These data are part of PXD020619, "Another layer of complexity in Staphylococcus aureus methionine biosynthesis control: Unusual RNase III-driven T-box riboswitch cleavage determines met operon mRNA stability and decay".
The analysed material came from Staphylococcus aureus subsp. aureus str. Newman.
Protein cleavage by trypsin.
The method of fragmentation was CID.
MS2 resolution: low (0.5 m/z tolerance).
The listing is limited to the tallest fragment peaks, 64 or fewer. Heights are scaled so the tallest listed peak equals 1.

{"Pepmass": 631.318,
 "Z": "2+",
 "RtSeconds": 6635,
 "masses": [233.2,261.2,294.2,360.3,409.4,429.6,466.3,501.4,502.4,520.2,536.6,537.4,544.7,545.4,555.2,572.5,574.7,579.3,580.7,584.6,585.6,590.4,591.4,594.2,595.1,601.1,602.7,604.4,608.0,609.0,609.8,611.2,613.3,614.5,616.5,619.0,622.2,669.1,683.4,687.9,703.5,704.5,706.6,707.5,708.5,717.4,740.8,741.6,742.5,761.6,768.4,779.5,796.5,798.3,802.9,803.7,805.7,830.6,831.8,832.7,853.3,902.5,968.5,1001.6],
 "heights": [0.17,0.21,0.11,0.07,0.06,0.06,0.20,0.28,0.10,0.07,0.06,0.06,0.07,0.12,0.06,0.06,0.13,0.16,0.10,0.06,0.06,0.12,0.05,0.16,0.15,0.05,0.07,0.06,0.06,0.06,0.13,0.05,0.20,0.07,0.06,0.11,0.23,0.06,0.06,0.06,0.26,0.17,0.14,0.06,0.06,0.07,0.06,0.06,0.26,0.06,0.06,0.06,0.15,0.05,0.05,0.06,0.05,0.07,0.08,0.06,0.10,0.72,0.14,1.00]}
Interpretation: LFVC(cam)YLGDFK
Confidence: 99%
Modified residues: carbamidomethylation on C4
Monoisotopic mass: 1260.6213 Da
Matched intensity: 45%
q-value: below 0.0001
Residues whose order the peaks leave open: L1-F2, F9-K10
Fragment ions: y8 = 1001.6 | y7 = 902.5 | y8++ = 501.4 | y6 = 742.5 | b2 = 261.2 | y4 = 466.3 | a2 = 233.2 | y5 = 579.3 | b6 = 796.5 | b8 = 968.5 | y2 = 294.2 | b3 = 360.3 | b5 = 683.4 | y3 = 409.4